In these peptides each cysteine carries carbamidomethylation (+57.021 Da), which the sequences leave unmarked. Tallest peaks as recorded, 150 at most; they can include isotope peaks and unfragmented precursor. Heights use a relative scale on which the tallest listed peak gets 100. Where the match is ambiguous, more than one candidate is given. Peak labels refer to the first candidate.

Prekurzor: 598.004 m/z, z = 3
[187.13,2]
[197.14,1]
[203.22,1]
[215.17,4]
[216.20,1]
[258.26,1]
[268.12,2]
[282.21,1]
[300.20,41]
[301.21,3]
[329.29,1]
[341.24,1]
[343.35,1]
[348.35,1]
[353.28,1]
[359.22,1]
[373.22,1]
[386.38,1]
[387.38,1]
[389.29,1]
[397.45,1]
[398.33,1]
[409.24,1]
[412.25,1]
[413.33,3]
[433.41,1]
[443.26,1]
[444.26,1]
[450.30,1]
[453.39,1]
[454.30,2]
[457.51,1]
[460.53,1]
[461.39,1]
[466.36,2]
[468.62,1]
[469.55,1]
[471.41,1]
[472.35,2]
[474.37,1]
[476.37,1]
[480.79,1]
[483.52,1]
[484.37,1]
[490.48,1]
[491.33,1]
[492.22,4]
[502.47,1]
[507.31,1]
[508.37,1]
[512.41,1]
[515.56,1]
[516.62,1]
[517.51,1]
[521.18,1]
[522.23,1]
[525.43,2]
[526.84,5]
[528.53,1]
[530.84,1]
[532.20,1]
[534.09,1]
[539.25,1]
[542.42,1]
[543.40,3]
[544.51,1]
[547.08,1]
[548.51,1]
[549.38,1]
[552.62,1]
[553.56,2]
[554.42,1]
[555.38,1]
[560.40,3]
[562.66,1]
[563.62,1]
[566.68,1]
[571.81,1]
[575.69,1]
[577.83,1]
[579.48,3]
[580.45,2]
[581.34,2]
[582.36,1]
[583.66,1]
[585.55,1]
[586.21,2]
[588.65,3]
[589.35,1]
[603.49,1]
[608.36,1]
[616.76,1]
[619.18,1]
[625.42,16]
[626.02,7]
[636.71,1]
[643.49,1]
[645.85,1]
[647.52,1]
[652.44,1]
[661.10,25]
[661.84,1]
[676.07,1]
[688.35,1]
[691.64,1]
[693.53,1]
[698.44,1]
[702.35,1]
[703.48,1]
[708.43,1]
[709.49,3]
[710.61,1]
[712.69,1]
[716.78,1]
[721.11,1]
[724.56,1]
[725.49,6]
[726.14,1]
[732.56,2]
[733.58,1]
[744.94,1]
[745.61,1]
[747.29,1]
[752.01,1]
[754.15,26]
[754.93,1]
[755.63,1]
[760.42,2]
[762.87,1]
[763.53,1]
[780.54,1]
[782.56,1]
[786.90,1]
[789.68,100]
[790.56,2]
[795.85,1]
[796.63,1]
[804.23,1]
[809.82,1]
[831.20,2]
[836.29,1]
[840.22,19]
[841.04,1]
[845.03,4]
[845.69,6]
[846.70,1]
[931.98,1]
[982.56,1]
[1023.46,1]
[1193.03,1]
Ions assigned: 732.56 = y6; 845.69 = y7 +L; 492.22 = y8 2+ +H; 625.42 = y11 2+ +GPL; 661.10 = y12 2+ +A; 725.49 = y13 2+ +E; 754.15 = y14 2+ +G; 789.68 = y15 2+ +A; 526.84 = y15 3+; 840.22 = y16 2+ +T; 215.17 = b2 +IT; 543.40 = b6; 831.20 = y16-H2O 2+; 454.30 = b5-H2O; 525.43 = b6-H2O; 544.51 = b6 isotope; 733.58 = y6 isotope; 846.70 = y7 isotope
Candidate peptides:
* ITAGEAGPLHLELTLTR (99%)
Chemical formula: C79H134N22O25
Intensity explained: 58%
Bonds covered: 9 of 16
From protein: Chaperone protein DnaK (dnaK, P17820)
Residues: 256-272
Taxon: Bacillus subtilis
Observed mass: 1790.990 Da
Peptide ends: one end was not made by the enzyme
Order not fixed by the main ion series: G7-L9, E12-R17

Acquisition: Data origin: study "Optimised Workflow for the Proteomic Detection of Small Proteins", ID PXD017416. The sample under study is from Bacillus subtilis subsp. subtilis str. 168. Conditions of this sample: strain: 168 trp+; material: cells; extract: trypsin digest; method: LTQ Orbitrap Elite, CID. Enzyme used for proteolysis: trypsin. Fragmentation type: CID. Fragment m/z values are accurate only to about 0.5.